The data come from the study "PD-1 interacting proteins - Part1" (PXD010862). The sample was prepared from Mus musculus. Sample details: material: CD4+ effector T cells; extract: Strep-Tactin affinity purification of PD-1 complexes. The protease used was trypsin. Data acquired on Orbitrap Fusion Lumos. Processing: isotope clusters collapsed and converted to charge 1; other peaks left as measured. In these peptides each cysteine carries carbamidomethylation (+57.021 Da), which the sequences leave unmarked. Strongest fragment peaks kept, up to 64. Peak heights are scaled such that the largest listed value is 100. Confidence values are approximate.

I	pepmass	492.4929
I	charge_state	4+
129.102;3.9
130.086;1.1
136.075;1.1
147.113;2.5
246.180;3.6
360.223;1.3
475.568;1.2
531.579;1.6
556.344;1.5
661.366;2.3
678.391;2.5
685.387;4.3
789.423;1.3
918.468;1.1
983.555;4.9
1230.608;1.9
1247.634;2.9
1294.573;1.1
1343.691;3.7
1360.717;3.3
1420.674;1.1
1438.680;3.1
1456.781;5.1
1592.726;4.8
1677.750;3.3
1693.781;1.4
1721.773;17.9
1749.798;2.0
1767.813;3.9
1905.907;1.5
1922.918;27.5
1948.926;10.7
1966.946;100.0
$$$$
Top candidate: AKQTLENERGELANEVK + a calcium ion in place of two protons (+37.947 Da) (site open)
Est. probability: 0.40
Alternative assignments: none close
Matched peaks: y1 +K (147.113), y2 +V (246.180), y15 (1767.813), b11 (1294.573), b14 +LAN (1592.726), b14+++ (531.579), b15 +E (1721.773), y1-H2O (129.102), y1-NH3 (130.086), y15-H2O (1749.798), a15 (1693.781), precursor (1966.946)